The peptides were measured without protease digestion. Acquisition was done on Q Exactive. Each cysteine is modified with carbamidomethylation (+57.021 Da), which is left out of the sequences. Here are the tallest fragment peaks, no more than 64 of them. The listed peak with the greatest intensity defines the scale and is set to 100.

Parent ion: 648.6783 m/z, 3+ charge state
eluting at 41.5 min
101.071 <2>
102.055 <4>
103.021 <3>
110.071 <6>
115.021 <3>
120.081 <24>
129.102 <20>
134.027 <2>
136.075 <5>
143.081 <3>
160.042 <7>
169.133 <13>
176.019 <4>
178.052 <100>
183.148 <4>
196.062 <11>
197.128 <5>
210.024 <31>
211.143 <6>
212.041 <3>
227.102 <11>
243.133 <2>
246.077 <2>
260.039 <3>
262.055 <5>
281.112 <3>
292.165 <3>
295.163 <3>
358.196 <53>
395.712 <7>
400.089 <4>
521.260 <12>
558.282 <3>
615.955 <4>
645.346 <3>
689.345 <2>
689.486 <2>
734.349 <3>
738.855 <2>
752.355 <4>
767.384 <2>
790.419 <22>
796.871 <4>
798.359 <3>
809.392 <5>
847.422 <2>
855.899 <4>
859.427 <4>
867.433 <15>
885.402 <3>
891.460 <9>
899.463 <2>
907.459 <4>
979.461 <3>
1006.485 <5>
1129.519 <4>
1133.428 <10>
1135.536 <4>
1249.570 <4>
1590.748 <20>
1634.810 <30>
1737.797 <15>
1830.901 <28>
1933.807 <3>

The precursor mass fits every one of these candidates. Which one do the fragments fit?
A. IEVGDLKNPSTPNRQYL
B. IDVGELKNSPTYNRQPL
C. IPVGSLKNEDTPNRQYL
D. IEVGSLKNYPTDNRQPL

Option C, IPVGSLKNEDTPNRQYL. For the b and y ions, the match counts are 6 for A, 4 for B, 12 for C and 2 for D.

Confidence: 99%
Annotation: {"Imm-Q": 101.071, "Imm-E": 102.055, "Imm-Y": 136.075, "a2": 183.148, "b2": 211.143, "y2": 295.163, "y6++": 395.712, "y11++": 689.345, "y6": 790.419, "y14-NH3++": 809.392, "y15++": 867.433, "y7": 891.460, "y16-NH3++": 907.459, "y8": 1006.485, "y9": 1135.536, "y10": 1249.570, "y14": 1634.810, "y16": 1830.901}